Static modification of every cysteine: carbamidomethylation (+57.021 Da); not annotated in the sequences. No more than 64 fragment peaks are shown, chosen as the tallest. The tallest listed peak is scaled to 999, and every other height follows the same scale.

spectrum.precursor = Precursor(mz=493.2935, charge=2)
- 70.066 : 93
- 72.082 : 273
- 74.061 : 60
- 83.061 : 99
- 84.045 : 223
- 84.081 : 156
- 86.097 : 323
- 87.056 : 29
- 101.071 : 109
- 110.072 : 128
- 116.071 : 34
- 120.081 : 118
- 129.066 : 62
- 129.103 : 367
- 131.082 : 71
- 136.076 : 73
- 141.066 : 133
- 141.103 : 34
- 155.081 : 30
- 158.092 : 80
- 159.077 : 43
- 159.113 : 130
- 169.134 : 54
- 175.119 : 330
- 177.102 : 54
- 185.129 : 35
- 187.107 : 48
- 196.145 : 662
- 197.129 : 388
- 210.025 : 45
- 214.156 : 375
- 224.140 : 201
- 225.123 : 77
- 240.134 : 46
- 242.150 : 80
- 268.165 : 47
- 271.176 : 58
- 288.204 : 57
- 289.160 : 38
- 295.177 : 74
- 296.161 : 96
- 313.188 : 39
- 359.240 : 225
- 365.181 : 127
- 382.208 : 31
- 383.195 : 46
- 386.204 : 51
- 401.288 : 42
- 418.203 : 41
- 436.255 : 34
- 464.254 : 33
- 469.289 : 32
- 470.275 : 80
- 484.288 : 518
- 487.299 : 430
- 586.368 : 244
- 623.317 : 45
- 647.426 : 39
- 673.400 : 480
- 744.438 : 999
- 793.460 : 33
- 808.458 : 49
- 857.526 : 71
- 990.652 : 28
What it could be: {"QLASVQALR": "secure"}
Modified residues: none | Error: +0.8 ppm | Intensity explained: 67% | Bonds covered: 8 of 8 | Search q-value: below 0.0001 | Species: Gibberella zeae | Residues the ladder does not order: none
Fragment matches: 72.082 imm V | 84.045 imm Q-NH3 | 86.097 imm L/I | 101.071 a1 | 131.082 internal AS-CO | 141.066 internal AS-H2O | 158.092 y1-NH3 | 159.077 internal AS | 159.113 internal SV-CO | 175.119 y1 | 185.129 internal LA | 187.107 internal SV | 214.156 a2 | 224.140 b2-H2O | 225.123 b2-NH3 | 242.150 b2 | 271.176 y2-NH3 | 288.204 y2 | 295.177 b3-H2O | 296.161 b3-NH3 | 313.188 b3 | 359.240 y3 | 382.208 b4-H2O | 383.195 b4-NH3 | 386.204 internal ASVQ | 469.289 y4-H2O | 470.275 y4-NH3 | 484.288 precursor-H2O++ | 487.299 y4 | 586.368 y5 | 673.400 y6 | 744.438 y7 | 793.460 b8-H2O | 857.526 y8

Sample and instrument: The sample under study is from Fusarium graminearum. Recorded for this sample: extract: stress granule-enriched fraction. Proteins were cut into peptides with trypsin. MS used: Q Exactive.